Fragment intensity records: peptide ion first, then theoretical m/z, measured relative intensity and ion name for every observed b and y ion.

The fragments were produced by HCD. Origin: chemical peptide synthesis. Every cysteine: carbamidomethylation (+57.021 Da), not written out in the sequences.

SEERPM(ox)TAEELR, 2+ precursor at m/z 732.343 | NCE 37
175.119	50	y1
217.082	22	b2
288.203	100	y2
346.124	7	b3
417.246	15	y3
481.734	10	y8²⁺
502.226	31	b4
546.288	5	y4
559.785	5	y9²⁺
617.325	28	y5
624.306	19	y10²⁺
718.373	14	y6
865.408	3	y7
918.399	3	b8
962.461	13	y8
1047.441	6	b9
1176.484	14	b10

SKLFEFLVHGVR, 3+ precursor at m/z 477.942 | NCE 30
175.119	10	y1
216.134	49	b2
234.638	38	y4²⁺
274.187	3	y2
284.172	11	y5²⁺
329.218	20	b3
331.209	49	y3
340.714	8	y6²⁺
414.248	29	y7²⁺
468.268	100	y4
476.287	4	b4
478.769	24	y8²⁺
551.308	2	b9²⁺
552.303	75	y9²⁺
567.336	67	y5
605.329	7	b5
608.846	69	y10²⁺
672.893	1	y11²⁺
680.420	38	y6
752.398	14	b6
827.489	45	y7
865.482	11	b7
956.531	38	y8
964.550	3	b8
1103.600	6	y9

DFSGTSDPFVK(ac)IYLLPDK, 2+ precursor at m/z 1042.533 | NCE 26
263.103	16	b2
359.193	100	y3
472.277	37	y4
508.204	6	b5
595.236	5	b6
687.905	21	y11²⁺
710.263	9	b7
748.424	24	y6
861.508	18	y7
911.485	6	y16²⁺
1031.614	35	y8
1223.558	7	b11
1336.642	8	b12
1374.803	87	y11
1489.830	21	y12
1576.862	20	y13